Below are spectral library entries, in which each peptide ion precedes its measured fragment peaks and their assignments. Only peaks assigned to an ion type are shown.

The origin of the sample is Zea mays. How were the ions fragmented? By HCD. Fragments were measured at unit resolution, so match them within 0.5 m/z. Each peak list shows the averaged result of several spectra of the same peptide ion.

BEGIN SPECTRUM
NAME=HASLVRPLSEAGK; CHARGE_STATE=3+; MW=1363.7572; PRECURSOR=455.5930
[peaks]
(147.2, 478) <y1>
(181.2, 666) <a2>
(186.1, 235) <y2-H2O>
(204.2, 462) <y2>
(209.1, 1000) <b2>
(275.2, 372) <y3>
(409.3, 125) <b4>
(449.7, 193) <p-H2O+++>
(472.4, 120) <b9-H2O++>
(481.4, 168) <b9++>
(491.4, 116) <y5>
(535.3, 100) <y10++>
(545.9, 407) <b10++>
(579.1, 532) <y11++>
(581.5, 167) <b11++>
(604.5, 126) <y6>
(609.8, 124) <b12++>
(614.6, 638) <y12++>
(701.5, 194) <y7>
END SPECTRUM
Reliability: confident, 99%

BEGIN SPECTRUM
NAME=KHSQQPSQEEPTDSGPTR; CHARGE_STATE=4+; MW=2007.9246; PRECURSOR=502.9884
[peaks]
(157.1, 203) <y1-H2O>
(175.1, 335) <y1>
(187.2, 232) <y3++>
(241.1, 338) <b4++>
(258.1, 211) <y2-H2O>
(335.1, 197) <b3-H2O>
(373.2, 502) <y3>
(397.1, 350) <b7++>
(430.2, 765) <y4>
(431.2, 308) <y4 isotope>
(461.3, 350) <b8++>
(481.2, 587) <b4>
(482.1, 185) <b4 isotope>
(517.2, 1000) <y5>
(518.1, 298) <y5 isotope>
(525.8, 454) <b9++>
(590.4, 516) <b10++>
(609.3, 289) <b5>
(632.3, 691) <y6>
(633.2, 245) <y6 isotope>
(733.3, 216) <y7>
(812.3, 293) <y8-H2O>
(830.3, 304) <y8>
END SPECTRUM
Reliability: confident, 99%